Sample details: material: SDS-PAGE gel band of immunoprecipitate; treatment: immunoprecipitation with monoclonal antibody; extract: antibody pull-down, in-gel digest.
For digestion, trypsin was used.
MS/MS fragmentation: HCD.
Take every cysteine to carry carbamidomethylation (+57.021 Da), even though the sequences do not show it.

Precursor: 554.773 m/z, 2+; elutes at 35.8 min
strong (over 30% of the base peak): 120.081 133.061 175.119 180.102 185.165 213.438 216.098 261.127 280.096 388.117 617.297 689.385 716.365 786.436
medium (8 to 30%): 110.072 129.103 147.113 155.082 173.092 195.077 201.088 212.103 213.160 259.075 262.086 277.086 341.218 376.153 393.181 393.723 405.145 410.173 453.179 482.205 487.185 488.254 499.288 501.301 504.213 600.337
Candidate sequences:
- LVQM[+15.9949]EVLM[+15.9949]N: almost certain, 99%
Modified residues: oxidation on M4 and oxidation on M8 | Explained intensity: 38% | Backbone bonds with an ion: 7 of 8 | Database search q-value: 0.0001 | Measured neutral mass: 1107.531 Da
Fragment assignments:
133.06 → y1
185.17 → a2
213.16 → b2
216.10 → y2-CH4SO
262.09 → y2-H2O
280.10 → y2
341.22 → b3
376.15 → y3-NH3
393.18 → y3
405.15 → internal QM[+15.9949]E
488.25 → b4
504.21 → internal VQM[+15.9949]E
617.30 → b5
716.37 → b6